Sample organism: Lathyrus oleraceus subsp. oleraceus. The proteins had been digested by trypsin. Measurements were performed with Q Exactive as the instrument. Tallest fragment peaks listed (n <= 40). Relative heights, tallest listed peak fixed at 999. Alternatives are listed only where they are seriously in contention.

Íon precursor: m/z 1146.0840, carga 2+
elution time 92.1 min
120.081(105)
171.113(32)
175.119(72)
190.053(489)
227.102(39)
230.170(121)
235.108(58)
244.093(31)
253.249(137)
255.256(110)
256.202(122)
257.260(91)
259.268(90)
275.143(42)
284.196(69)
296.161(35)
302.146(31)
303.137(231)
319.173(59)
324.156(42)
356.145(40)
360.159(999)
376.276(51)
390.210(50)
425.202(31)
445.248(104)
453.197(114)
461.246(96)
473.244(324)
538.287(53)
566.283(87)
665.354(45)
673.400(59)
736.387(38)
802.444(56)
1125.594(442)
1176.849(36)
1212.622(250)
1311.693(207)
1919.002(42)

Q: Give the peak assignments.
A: 175.12 [y1], 319.17 [y3], 390.21 [y4], 461.25 [y5], 673.40 [y7], 802.44 [y8], 1125.59 [y11], 1212.62 [y12], 1311.69 [y13], 190.05 [b1], 303.14 [b2], 360.16 [b3], 473.24 [b4], 302.15 [y3-NH3], 296.16 [b3-CH4SO], 275.14 [a2], 445.25 [a4], 171.11 [LG internal], 227.10 [PE internal], 235.11 [FS internal], 284.20 [LGI internal], 324.16 [PPE internal], 356.15 [PEE internal], 453.20 [PPEE internal], 566.28 [PPEEL internal], 665.35 [PPEELV internal], 120.08 [imm. F]

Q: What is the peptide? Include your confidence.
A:
  (ac)-M(ox)LGIFSSSVVSPPEELVAAGSR (prob. 0.99)

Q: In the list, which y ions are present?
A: y1, y3, y4, y5, y7, y8, y11, y12 and y13.

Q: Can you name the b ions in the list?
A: b1, b2, b3 and b4.